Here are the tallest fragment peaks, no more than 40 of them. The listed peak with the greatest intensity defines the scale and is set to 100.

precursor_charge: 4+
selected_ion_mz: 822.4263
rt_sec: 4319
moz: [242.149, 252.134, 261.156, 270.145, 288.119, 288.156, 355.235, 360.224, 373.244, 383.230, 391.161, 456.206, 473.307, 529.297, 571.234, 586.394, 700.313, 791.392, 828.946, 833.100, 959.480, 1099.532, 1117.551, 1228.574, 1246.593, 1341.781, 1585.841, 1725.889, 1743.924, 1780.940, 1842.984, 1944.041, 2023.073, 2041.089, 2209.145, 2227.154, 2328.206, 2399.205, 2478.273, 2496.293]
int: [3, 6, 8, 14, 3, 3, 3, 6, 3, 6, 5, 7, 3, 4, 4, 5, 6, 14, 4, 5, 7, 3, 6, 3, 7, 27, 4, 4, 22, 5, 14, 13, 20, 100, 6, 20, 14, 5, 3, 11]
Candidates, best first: {"LSSIQFDPATGEPTVSAEN(+0.98)GRDALKDIIVNK": "95%"}
Modified residues: deamidation on N19; Elemental formula: C142H232N38O51; Error: +1.0 ppm; Intensity explained: 90%; Bond coverage: 17 of 30; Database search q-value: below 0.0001; Protein match: Pyrroloquinoline quinone-dependent pyranose dehydrogenase beta-propeller domain-containing protein (SMACR_09305, A0A8S8ZWW0); Position in protein: 368-398; Observed mass: 3285.676 Da; Order not shown by the fragments: L1-S3, I4-Q5, F6-D7, P8-A9, E18-N19, G20-D26, N30-K31
Ions assigned: 242.149 internal IQ, 261.156 y2, 270.145 b3-H2O, 288.119 internal TGE, 288.156 b3, 360.224 y3, 383.230 b4-H2O, 391.161 internal QFD, 456.206 internal PATGE, 473.307 y4, 529.297 b5, 586.394 y5, 791.392 b7, 828.946 y15 2+, 959.480 b9, 1099.532 b11-H2O, 1117.551 b11, 1228.574 b12-H2O, 1246.593 b12, 1341.781 y12, 1585.841 y14, 1743.924 y16, 1842.984 y17, 1944.041 y18, 2023.073 y19-H2O, 2041.089 y19, 2209.145 y21-H2O, 2227.154 y21, 2328.206 y22, 2478.273 y24-H2O, 2496.293 y24

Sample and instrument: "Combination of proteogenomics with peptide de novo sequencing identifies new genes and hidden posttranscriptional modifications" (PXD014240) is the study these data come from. Species of origin: Sordaria macrospora. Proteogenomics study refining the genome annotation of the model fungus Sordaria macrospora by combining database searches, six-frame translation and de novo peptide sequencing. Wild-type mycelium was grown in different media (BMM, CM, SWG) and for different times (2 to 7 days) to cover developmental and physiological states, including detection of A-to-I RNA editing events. Sample conditions: strain: R19027 (wild type); genotype: wild type; genome: PRJNA391581; material: mycelium; time: 7 days; medium: BMM liquid medium; method: trypsin digestion, pH 8. Protease for the digest: trypsin.